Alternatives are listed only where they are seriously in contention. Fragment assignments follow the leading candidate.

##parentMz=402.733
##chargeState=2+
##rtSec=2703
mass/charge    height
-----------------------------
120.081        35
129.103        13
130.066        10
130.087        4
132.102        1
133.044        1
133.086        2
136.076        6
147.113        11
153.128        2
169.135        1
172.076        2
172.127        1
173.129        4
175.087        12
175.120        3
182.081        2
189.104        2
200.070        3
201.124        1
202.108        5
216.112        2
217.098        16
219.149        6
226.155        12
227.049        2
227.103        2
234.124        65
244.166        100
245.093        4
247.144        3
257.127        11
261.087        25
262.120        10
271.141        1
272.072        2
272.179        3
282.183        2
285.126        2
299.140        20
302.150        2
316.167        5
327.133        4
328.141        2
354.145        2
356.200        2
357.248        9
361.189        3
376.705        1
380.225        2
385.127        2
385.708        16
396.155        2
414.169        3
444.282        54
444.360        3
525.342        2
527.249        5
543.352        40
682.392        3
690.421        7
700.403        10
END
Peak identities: [(120.081, "F immonium"), (129.103, "y1-H2O"), (130.087, "y1-NH3"), (147.113, "y1"), (173.129, "int. SL-CO"), (201.124, "int. SL"), (219.149, "int. FV-CO"), (226.155, "y2-H2O"), (234.124, "a2"), (244.166, "y2"), (245.093, "b2-NH3"), (247.144, "int. FV"), (262.120, "b2"), (272.179, "y5++"), (357.248, "y3"), (361.189, "b3"), (444.282, "y4"), (525.342, "y5-H2O"), (543.352, "y5"), (690.421, "y6")]
Best hit: NFVSLPK
Conf.: very high, 99%
Calculated monoisotopic mass: 803.4541 Da
Explained intensity: 66%
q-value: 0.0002
Species: Aspergillus oryzae
Order not shown by the fragments: none

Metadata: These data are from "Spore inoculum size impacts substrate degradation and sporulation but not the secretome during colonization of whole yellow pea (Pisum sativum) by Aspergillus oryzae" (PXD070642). The study covers Lathyrus oleraceus and Aspergillus oryzae RIB40. Sample conditions: material: aqueous extract of colonized pea; time: 7 days; medium: whole yellow pea (solid-state fermentation). Enzyme: trypsin. The instrument used was Orbitrap Exploris 480.